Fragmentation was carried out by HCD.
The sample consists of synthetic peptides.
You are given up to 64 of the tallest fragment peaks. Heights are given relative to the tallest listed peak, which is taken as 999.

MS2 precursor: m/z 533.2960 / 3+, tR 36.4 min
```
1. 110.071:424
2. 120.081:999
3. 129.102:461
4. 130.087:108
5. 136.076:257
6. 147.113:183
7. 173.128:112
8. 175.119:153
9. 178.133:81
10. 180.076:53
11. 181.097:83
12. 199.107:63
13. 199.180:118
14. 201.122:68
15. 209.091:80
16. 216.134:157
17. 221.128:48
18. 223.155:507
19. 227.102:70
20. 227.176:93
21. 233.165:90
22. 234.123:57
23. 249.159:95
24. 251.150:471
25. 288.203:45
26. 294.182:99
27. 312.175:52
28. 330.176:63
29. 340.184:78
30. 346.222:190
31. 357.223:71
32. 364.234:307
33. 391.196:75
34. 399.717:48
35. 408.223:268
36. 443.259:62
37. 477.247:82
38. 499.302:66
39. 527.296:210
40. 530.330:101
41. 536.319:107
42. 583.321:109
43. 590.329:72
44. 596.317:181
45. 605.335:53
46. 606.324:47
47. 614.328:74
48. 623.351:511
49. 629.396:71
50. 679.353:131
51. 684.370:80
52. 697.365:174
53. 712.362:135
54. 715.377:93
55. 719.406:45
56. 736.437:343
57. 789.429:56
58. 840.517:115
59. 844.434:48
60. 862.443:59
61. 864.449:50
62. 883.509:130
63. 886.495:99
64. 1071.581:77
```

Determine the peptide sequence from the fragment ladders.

The precursor appears at m/z 533.2960 with charge 3+; its neutral mass is 1596.866 Da.

y series read C-terminus first; origin at water plus a proton (19.018):
y1 147.113: +128.095 = K
y2 294.182: +147.069 = F
y3 408.223: +114.041 = N
y4 536.319: +128.096 = K
y5 623.351: +87.032 = S
y6 736.437: +113.086 = L/I
y7 883.509: +147.072 = F
y9 1071.581: +188.072 = perhaps G + M, or S + T (order unknown)
The last y ion falls 526.29 short of MH+, which corresponds to a stretch of undetermined residues

Reading from the N-terminal end, the b series starts at a proton (1.007):
b2 251.150: +250.143 = perhaps H + L/I (order unknown)
b3 364.234: +113.084 = L/I
b4 527.296: +163.062 = Y
b5 614.328: +87.032 = S
b6 715.377: +101.049 = T
b7 862.443: +147.066 = F

Together the steps give <gap 250.143>LYSTFLSKNFK, with each open stretch written as its mass. Leu and Ile weigh the same, so both are written L.

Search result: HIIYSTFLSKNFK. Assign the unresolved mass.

250.143: HI, 250.143 by calculation
The whole peptide comes to 1596.866 Da, against 1596.866 measured.

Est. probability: 0.99
Assigned peaks: y1 = 147.113, y2 = 294.182, y3 = 408.223, y4 = 536.319, y5 = 623.351, y5 2+ = 312.175, y6 = 736.437, y7 = 883.509, y9 = 1071.581, b2 = 251.150, b3 = 364.234, b4 = 527.296, b5 = 614.328, b6 = 715.377, b7 = 862.443, y1-H2O = 129.102, y1-NH3 = 130.087, y3-NH3 = 391.196, y5-H2O = 605.335, y5-NH3 = 606.324, y6-NH3 = 719.406, b3-H2O = 346.222, b5-H2O = 596.317, b6-H2O = 697.365, b7-H2O = 844.434, a2 = 223.155, a4 = 499.302, int LS-CO = 173.128, int II-CO = 199.180, int LS = 201.122, int SK = 216.134, int II = 227.176, int SKN = 330.176, int LSKN = 443.259, int SKNF = 477.247, imm. H = 110.071, imm. F = 120.081, imm. Y = 136.076
Probably co-isolated: RSLPEEPC[Carbamidomethyl]VLEIR [z=3] - y1 = 175.119, y2 = 288.203, b3 = 357.223, y4 = 530.330, b5 = 583.321, y5 = 629.396, b6 = 712.362, y6 = 789.429